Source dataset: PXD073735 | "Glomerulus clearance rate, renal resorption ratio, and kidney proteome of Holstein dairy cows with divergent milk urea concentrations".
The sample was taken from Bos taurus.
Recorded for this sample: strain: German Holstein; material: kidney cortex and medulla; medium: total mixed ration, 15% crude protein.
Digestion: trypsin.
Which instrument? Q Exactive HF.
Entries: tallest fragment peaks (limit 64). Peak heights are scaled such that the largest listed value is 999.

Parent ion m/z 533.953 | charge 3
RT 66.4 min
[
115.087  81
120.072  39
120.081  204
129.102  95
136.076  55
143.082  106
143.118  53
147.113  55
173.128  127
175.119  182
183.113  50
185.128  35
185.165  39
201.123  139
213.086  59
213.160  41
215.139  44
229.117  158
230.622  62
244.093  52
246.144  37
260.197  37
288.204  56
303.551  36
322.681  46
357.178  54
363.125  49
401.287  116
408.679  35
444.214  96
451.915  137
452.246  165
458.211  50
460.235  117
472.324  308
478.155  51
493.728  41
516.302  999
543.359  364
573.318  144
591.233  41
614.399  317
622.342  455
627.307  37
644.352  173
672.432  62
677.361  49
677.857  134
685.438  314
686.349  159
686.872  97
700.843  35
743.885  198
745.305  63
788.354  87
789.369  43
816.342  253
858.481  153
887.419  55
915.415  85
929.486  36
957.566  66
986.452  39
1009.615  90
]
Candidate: LDQPDPGAVAAAAILR + a sodium ion in place of a proton (+21.982 Da) (site open) [90%]
Taxon: Bos taurus; Measured neutral mass: 1598.837 Da
What each peak is: 115.087: internal-AA-CO; 143.082: internal-AA; 175.119: y1; 185.128: internal-AI; 201.123: a2; 229.117: b2; 244.093: internal-DQ; 288.204: y2; 357.178: b3; 363.125: internal-QPD[+21.9819]; 401.287: y3; 472.324: y4; 478.155: internal-DQPD[+21.9819]; 543.359: y5; 591.233: b5; 614.399: y6; 622.342: y13++; 677.361: y14-H2O++; 677.857: y14-NH3++; 685.438: y7; 743.885: y15++; 745.305: b7; 788.354: a8; 816.342: b8; 887.419: a9; 915.415: b9; 986.452: b10; 1009.615: y11